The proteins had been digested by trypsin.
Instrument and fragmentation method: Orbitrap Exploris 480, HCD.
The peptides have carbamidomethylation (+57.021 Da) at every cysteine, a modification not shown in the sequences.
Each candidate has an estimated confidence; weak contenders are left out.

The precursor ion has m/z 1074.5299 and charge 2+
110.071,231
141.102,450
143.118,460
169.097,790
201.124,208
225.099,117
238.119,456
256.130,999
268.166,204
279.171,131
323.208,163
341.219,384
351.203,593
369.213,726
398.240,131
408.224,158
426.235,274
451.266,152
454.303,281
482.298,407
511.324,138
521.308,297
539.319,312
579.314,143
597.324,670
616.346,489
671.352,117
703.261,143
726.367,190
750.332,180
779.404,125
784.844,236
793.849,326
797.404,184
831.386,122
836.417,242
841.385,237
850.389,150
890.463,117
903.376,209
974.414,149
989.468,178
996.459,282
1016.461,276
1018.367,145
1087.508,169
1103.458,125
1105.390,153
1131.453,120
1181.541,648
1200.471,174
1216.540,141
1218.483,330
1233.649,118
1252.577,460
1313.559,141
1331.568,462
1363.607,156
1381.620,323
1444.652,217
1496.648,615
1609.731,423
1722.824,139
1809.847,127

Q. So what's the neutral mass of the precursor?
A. M = (m/z − 1.00728) × 2 = 2147.045 Da.

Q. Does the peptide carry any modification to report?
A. None.

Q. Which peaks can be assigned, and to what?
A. 279.171: y2, 616.346: y5, 779.404: y6, 996.459: y8, 1181.541: y10, 1252.577: y11, 1381.620: y12, 1496.648: y13, 1609.731: y14, 1722.824: y15, 1809.847: y16, 989.468: y18²⁺, 268.166: b3, 426.235: b5, 539.319: b6, 1363.607: y12-H2O, 408.224: b5-H2O, 521.308: b6-H2O, 143.118: a2, 398.240: a5, 511.324: a6, 238.119: PAS-H2O internal, 256.130: PAS internal, 369.213: IPAS internal, 451.266: HSLL internal, 482.298: PASLL internal, 597.324: PASLLD internal, 110.071: H immonium

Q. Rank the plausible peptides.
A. GIPASLLDEAGQCGYHSLLF (confidence 0.99)

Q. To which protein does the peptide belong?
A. AMMECR1 domain-containing protein (Q6EXA5), residues 203 to 222; number of other genes with the same peptide: 1.

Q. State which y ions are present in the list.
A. y2, y5, y6, y8, y10, y11, y12, y13, y14, y15, y16 and y18.

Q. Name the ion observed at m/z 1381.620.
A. The identity of the m/z 1381.620 peak is y12: the last 12 residues (EAGQCGYHSLLF), charge 1+.

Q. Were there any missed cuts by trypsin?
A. None.